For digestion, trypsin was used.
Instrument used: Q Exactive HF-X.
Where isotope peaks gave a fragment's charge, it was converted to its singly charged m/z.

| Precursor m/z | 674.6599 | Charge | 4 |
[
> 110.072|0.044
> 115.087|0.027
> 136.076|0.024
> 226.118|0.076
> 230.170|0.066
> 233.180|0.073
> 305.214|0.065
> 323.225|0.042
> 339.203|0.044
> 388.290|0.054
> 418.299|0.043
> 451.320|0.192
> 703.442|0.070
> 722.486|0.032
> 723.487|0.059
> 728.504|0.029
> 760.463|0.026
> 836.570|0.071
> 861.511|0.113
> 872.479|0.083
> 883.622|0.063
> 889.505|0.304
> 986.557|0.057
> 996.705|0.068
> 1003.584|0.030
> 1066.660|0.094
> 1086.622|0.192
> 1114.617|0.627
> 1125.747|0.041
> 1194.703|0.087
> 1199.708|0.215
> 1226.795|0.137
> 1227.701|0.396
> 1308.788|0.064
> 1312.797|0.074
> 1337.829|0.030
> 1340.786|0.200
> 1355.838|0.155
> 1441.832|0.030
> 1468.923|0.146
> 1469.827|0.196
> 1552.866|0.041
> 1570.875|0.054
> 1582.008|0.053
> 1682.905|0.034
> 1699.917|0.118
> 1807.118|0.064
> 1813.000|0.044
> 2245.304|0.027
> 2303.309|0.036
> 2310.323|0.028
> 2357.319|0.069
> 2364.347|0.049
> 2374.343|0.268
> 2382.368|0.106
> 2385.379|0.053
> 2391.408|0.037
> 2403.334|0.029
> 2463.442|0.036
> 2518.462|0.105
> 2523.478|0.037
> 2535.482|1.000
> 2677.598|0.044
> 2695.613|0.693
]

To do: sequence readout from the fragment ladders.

Given a precursor m/z of 674.6599 and a charge of 4+, the neutral mass equals 2694.610 Da.

Starting from water plus a proton (19.018), the y series reads from the C-terminus:
y1 451.320: +432.302 = K(+304.21)
y2 883.622: +432.302 = K(+304.21)
y3 996.705: +113.083 = L/I
y4 1125.747: +129.042 = E
y5 1226.795: +101.048 = T
y6 1355.838: +129.043 = E
y7 1468.923: +113.085 = L/I
y8 1582.008: +113.085 = L/I
y10 1807.118: +225.110 = perhaps P + Q (order unknown)
Remainder from the last y ion to MH+: 888.50 = an unassigned stretch

b ladder from the N-terminus, baseline proton = 1.007:
b(n) 703.442: +702.435 = an unassigned stretch
b(n) 760.463: +57.021 = G
b(n) 889.505: +129.042 = E
b(n) 986.557: +97.052 = P
b(n) 1114.617: +128.060 = Q
b(n) 1227.701: +113.084 = L/I
b(n) 1340.786: +113.085 = L/I
b(n) 1469.827: +129.041 = E
b(n) 1570.875: +101.048 = T
b(n) 1699.917: +129.042 = E
b(n) 1813.000: +113.083 = L/I
b(n) 2245.304: +432.304 = K(+304.21)
End of the b ladder to MH+ - H2O: 432.30 = K(+304.21)

Reading, N- to C-terminus: [gap 702.435]GEPQLLETELK[TMTpro]K[TMTpro] (unresolved stretches are given as masses). L is written for L/I.

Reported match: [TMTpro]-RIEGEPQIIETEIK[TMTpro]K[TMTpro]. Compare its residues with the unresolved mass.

Gap 702.435 -> [TMTpro]-RIE (702.435)
Peptide mass: 2694.610 Da (calculated).

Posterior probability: 0.99
Annotation: 226.118 -> int PQ, 305.214 -> whole tag, 339.203 -> int PQI, 451.320 -> y1, 703.442 -> b3, 760.463 -> b4, 861.511 -> a5, 872.479 -> b5-NH3, 883.622 -> y2, 889.505 -> b5, 986.557 -> b6, 996.705 -> y3, 1086.622 -> a7, 1114.617 -> b7, 1125.747 -> y4, 1199.708 -> a8, 1226.795 -> y5, 1227.701 -> b8, 1312.797 -> a9, 1337.829 -> y6-H2O, 1340.786 -> b9, 1355.838 -> y6, 1441.832 -> a10, 1468.923 -> y7, 1469.827 -> b10, 1552.866 -> b11-H2O, 1570.875 -> b11, 1582.008 -> y8, 1682.905 -> b12-NH3, 1699.917 -> b12, 1807.118 -> y10, 1813.000 -> b13, 2245.304 -> b14, 2695.613 -> prec